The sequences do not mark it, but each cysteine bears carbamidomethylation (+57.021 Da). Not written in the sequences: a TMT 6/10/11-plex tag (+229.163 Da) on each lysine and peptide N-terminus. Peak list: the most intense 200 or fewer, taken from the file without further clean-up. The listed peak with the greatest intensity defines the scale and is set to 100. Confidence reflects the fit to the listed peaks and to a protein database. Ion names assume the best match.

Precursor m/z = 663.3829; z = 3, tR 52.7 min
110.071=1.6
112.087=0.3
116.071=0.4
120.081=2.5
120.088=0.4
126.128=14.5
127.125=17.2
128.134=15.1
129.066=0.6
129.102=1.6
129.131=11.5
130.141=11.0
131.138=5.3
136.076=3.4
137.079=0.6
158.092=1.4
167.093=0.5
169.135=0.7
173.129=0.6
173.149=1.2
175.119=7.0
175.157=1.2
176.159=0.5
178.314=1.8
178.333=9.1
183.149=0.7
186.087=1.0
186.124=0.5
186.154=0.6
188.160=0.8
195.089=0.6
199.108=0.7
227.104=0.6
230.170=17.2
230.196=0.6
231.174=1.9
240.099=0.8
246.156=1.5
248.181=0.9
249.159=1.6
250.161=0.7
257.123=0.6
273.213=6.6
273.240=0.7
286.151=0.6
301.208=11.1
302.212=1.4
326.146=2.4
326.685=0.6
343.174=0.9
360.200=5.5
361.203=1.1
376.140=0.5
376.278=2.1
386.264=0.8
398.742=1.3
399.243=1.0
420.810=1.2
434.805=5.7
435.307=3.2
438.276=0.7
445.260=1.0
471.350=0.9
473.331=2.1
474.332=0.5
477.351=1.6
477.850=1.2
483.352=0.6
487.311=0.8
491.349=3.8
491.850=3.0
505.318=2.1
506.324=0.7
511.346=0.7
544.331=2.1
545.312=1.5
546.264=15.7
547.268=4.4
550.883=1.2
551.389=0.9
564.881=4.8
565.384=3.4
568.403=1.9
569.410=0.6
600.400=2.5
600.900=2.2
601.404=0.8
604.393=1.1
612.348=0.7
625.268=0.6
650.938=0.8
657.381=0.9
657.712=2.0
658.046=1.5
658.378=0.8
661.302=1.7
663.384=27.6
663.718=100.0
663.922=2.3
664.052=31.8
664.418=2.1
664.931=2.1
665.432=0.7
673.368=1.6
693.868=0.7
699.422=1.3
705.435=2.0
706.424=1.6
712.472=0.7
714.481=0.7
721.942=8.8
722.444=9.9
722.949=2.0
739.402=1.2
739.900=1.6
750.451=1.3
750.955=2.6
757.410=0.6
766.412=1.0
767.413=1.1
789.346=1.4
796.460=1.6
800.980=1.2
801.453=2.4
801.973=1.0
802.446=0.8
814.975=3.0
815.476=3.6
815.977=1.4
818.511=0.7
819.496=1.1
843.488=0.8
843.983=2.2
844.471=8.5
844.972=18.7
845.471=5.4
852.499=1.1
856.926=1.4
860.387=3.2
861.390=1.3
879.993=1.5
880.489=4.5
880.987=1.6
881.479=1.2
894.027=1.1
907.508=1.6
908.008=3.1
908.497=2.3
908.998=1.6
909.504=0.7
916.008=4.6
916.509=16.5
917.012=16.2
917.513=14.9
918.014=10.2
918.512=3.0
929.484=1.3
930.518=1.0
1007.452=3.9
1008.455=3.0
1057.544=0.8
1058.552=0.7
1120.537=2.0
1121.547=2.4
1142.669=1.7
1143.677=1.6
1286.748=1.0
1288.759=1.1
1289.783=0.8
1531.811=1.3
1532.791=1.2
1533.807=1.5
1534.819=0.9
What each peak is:
| m/z | ion |
|---|---|
| 112.087 | imm R-NH3 |
| 120.081 | imm F |
| 126.128 | reporter ion |
| 127.125 | reporter ion |
| 128.134 | reporter ion |
| 129.131 | reporter ion |
| 130.141 | reporter ion |
| 131.138 | reporter ion |
| 158.092 | y1-NH3 |
| 175.119 | y1 |
| 230.170 | intact tag |
| 231.174 | intact tag isotope |
| 273.213 | a1 |
| 286.151 | y2-NH3 |
| 301.208 | b1 |
| 302.212 | b1 isotope |
| 343.174 | y3-NH3 |
| 360.200 | y3 |
| 361.203 | y3 isotope |
| 434.805 | b4++ |
| 435.307 | b4++ isotope |
| 483.352 | a3 |
| 491.349 | b5++ |
| 491.850 | b5++ isotope |
| 511.346 | b3 |
| 546.264 | y5 |
| 547.268 | y5 isotope |
| 564.881 | b6++ |
| 565.384 | b6++ isotope |
| 568.403 | PLK internal |
| 569.410 | PLK internal isotope |
| 600.400 | b7++ |
| 600.900 | b7++ isotope |
| 601.404 | b7++ 2nd isotope |
| 657.381 | precursor-H2O+++ |
| 657.712 | precursor-NH3+++ |
| 658.046 | precursor-NH3+++ isotope |
| 658.378 | precursor-NH3+++ 2nd isotope |
| 663.384 | precursor+++ |
| 721.942 | b9++ |
| 722.444 | b9++ isotope |
| 722.949 | b9++ 2nd isotope |
| 739.402 | y11++ |
| 739.900 | y11++ isotope |
| 750.451 | b10++ |
| 789.346 | y7 |
| 814.975 | b11++ |
| 815.476 | b11++ isotope |
| 815.977 | b11++ 2nd isotope |
| 843.488 | b12++ |
| 844.471 | y13++ |
| 860.387 | y8 |
| 861.390 | y8 isotope |
| 907.508 | b13++ |
| 908.008 | b13++ isotope |
| 1007.452 | y9 |
| 1008.455 | y9 isotope |
| 1120.537 | y10 |
| 1121.547 | y10 isotope |
Potential peptides:
1. APLKIFAQDGEGQR: 99%
Calculated monoisotopic mass: 1987.1257 Da
Precursor error: +0.6 ppm
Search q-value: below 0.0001
From protein: Filamin-B (FLNB, O75369)
Location: 678-691

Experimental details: Derived from Homo sapiens. Sample conditions: material: cultured cells. The digesting enzyme was trypsin. Acquisition: HCD on Orbitrap Fusion Lumos.